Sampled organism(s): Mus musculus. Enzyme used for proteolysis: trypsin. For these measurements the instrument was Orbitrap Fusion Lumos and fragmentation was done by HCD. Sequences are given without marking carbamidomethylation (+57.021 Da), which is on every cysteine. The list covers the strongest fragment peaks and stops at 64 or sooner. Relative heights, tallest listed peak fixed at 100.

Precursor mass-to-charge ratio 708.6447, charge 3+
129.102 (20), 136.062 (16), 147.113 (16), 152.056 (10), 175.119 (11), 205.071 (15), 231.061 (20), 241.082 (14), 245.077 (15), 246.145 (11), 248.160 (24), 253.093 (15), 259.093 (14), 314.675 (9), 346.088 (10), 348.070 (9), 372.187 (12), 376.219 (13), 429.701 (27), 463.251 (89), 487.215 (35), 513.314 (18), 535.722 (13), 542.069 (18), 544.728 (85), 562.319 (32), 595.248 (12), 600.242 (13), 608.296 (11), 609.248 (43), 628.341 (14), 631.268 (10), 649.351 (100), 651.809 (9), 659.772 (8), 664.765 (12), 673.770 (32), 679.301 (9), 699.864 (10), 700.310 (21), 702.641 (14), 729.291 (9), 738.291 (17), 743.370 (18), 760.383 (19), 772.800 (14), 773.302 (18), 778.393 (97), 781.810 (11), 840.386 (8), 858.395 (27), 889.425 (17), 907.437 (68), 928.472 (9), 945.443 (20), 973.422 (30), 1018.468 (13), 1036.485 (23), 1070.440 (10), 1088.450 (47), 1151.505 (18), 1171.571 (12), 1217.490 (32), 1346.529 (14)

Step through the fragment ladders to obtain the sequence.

The 3+ precursor at m/z 708.6447 corresponds to a neutral mass of 2122.912 Da.

y series | from C-terminus | start H2O + H+ (19.018):
y1 147.113: +128.095 = K
y2 248.160: +101.047 = T
y3 376.219: +128.059 = Q
y4 463.251: +87.032 = S
y5 562.319: +99.068 = V
y6 649.351: +87.032 = S
y7 778.393: +129.042 = E
y8 907.437: +129.044 = E
y9 1036.485: +129.048 = E
y10 1151.505: +115.020 = D
From: last y ion; to: whole peptide (MH+); difference: 972.41 = an unassigned stretch

Beginning at a proton (1.007), read the b ions from the N-terminus:
b(n) 513.314: +512.307 = an unassigned stretch
b(n) 628.341: +115.027 = D
b(n) 743.370: +115.029 = D
b(n) 858.395: +115.025 = D
b(n) 973.422: +115.027 = D
b(n) 1088.450: +115.028 = D
b(n) 1217.490: +129.040 = E
b(n) 1346.529: +129.039 = E

What the steps support is [512.307]DDDDDEEESVSQTK; they leave the rest open.

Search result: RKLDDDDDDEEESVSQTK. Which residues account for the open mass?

The gap of 512.307 is RKLD, calculated 512.307.
Calculated mass 2122.914 Da; observed 2122.912 Da.

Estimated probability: 99%
Peak assignments: [(147.113, "y1"), (248.160, "y2"), (376.219, "y3"), (463.251, "y4"), (562.319, "y5"), (649.351, "y6"), (778.393, "y7"), (907.437, "y8"), (1036.485, "y9"), (1151.505, "y10"), (513.314, "b4"), (628.341, "b5"), (314.675, "b5(2+)"), (743.370, "b6"), (372.187, "b6(2+)"), (858.395, "b7"), (429.701, "b7(2+)"), (973.422, "b8"), (487.215, "b8(2+)"), (1088.450, "b9"), (544.728, "b9(2+)"), (1217.490, "b10"), (609.248, "b10(2+)"), (1346.529, "b11"), (673.770, "b11(2+)"), (738.291, "b12(2+)"), (781.810, "b13(2+)"), (129.102, "y1-H2O"), (760.383, "y7-H2O"), (889.425, "y8-H2O"), (1018.468, "y9-H2O"), (840.386, "b7-H2O"), (1070.440, "b9-H2O"), (535.722, "b9-H2O(2+)"), (600.242, "b10-H2O(2+)"), (664.765, "b11-H2O(2+)"), (729.291, "b12-H2O(2+)"), (772.800, "b13-H2O(2+)"), (773.302, "b13-NH3(2+)"), (702.641, "precursor-H2O(3+)"), (231.061, "internal-DD"), (241.082, "internal-EE-H2O"), (245.077, "internal-DE"), (259.093, "internal-EE"), (346.088, "internal-DDD")]